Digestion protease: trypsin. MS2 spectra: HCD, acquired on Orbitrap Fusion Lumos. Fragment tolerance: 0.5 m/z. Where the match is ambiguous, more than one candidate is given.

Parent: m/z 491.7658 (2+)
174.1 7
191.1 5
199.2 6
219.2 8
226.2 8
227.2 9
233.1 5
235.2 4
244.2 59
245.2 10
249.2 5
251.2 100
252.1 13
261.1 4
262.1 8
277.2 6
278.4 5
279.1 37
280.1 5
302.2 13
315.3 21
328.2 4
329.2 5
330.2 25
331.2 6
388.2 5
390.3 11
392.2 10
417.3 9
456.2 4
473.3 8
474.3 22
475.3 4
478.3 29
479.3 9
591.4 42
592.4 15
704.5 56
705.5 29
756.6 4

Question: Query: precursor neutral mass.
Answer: 981.517 Da [(m/z − 1.00728) × 2].

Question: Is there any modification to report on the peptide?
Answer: None to report.

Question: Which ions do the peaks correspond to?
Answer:
* 244.2 = y2 +PK
* 315.3 = y3 +A
* 478.3 = y4 +Y
* 591.4 = y5 +I
* 704.5 = y6 +L
* 279.1 = b2 +DY
* 392.2 = b3 +L
* 226.2 = y2-H2O
* 227.2 = y2-NH3
* 261.1 = b2-H2O
* 251.2 = a2
* 479.3 = y4+i
* 592.4 = y5+i
* 705.5 = y6+i

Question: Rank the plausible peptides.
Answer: {"DYLIYAPK": "99%"}

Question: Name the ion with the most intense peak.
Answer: The peak at m/z 251.2 is assigned to a2, which represents the first 2 residues (DY), charge 1+, minus CO.

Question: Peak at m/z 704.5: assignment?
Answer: m/z 704.5 is due to y6, that is, the last 6 residues (LIYAPK), charge 1+.

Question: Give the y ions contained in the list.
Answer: y2, y3, y4, y5 and y6.

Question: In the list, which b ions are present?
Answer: b2 and b3.